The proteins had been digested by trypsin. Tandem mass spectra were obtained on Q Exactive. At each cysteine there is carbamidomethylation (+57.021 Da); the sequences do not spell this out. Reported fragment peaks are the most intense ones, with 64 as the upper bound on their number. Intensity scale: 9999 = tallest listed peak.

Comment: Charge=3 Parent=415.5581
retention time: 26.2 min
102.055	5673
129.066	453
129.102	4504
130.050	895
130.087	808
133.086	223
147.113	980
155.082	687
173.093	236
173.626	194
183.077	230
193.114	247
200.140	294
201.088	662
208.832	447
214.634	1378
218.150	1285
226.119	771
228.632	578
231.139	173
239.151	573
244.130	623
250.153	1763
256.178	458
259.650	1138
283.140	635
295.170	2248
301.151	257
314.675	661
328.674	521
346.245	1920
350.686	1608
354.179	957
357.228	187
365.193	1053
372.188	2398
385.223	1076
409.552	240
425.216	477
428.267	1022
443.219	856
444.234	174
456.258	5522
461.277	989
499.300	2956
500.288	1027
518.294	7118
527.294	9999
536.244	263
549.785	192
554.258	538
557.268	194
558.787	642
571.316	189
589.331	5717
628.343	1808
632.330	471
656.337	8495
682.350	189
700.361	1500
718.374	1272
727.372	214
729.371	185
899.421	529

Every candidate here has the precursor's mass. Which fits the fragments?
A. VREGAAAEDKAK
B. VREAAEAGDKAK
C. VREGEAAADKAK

Final answer: B, VREAAEAGDKAK. Per candidate, the matched b and y ions number 11 for A, 22 for B and 11 for C.

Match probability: 0.99
Labelled peaks:
- 527.294: b5
- 656.337: b6
- 518.294: y5
- 589.331: y6
- 102.055: immonium E
- 456.258: b4
- 129.102: y1-H2O
- 499.300: a5
- 372.188: int(AGDK)
- 295.170: y6(2+)
- 346.245: y3
- 628.343: a6
- 350.686: y7-H2O(2+)
- 700.361: y7-H2O
- 218.150: y2
- 718.374: y7
- 259.650: y5(2+)
- 385.223: b3
- 500.288: y5-H2O
- 461.277: y4
- 147.113: y1
- 130.087: y1-NH3
- 201.088: int(EA)
- 244.130: int(DK)
- 228.632: b4(2+)
- 239.151: b2-NH3
- 899.421: b9
- 328.674: b6(2+)
- 256.178: b2
- 129.066: int(AG)
- 200.140: y2-H2O
- 301.151: int(GDK)
- 193.114: b3(2+)
- 409.552: precursor-H2O(3+)
- 173.093: int(EA-CO)
- 183.077: int(EA-H2O)
- 727.372: b7
- 173.626: y3(2+)
- 549.785: b11(2+)
- 571.316: y6-H2O
- 357.228: a3
- 231.139: y4(2+)